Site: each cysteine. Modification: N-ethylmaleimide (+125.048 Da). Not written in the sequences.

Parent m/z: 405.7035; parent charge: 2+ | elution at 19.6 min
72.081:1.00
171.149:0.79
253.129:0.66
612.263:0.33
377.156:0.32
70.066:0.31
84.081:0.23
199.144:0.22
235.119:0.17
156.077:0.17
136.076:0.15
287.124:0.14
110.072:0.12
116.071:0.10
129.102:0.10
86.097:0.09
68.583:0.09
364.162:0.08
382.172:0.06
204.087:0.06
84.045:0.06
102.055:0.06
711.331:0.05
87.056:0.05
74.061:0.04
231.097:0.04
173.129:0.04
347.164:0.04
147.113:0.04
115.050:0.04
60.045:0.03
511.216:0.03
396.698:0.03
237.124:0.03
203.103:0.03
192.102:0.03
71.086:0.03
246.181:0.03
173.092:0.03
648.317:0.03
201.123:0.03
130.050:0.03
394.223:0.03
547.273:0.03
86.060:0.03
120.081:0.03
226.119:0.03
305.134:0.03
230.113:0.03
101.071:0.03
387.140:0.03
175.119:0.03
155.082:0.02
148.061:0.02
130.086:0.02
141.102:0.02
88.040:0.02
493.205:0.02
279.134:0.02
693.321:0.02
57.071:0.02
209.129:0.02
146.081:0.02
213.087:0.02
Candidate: VVTEEPH
Confidence: secure
Modifications: none; Theoretical neutral mass: 809.3919 Da; Mass error: +0.6 ppm; Intensity explained: 68%; Cleavages seen: 6 of 6; Protein match: Nucleolar protein 16 (CELE_F49E2.5, A0A4V0IKJ7); Location: 243-249; Protein's organism: Caenorhabditis elegans; Measured neutral mass: 809.392 Da; Stretches of unproven order: none
Explained peaks:
70.07 P immonium
72.08 V immonium
74.06 T immonium
84.05 E-H2O immonium
102.06 E immonium
110.07 H immonium
156.08 y1
171.15 a2
173.13 int(VT-CO)
199.14 b2
201.12 int(VT)
203.10 int(TE-CO)
213.09 int(TE-H2O)
231.10 int(TE)
235.12 y2-H2O
253.13 y2
347.16 y6-H2O 2+
364.16 y3-H2O
382.17 y3
396.70 parent-H2O 2+
493.21 y4-H2O
511.22 y4
612.26 y5
693.32 y6-H2O
711.33 y6

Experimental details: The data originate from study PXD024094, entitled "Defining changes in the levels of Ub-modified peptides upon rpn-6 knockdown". Sample from Caenorhabditis elegans. The sample: material: whole worms; genotype: wild type; time: day 5 of adulthood; extract: diGly (K-ε-GG) peptide enrichment; treatment: vector RNAi (control). Enzyme: trypsin. MS/MS on Q Exactive HF, fragmentation by HCD.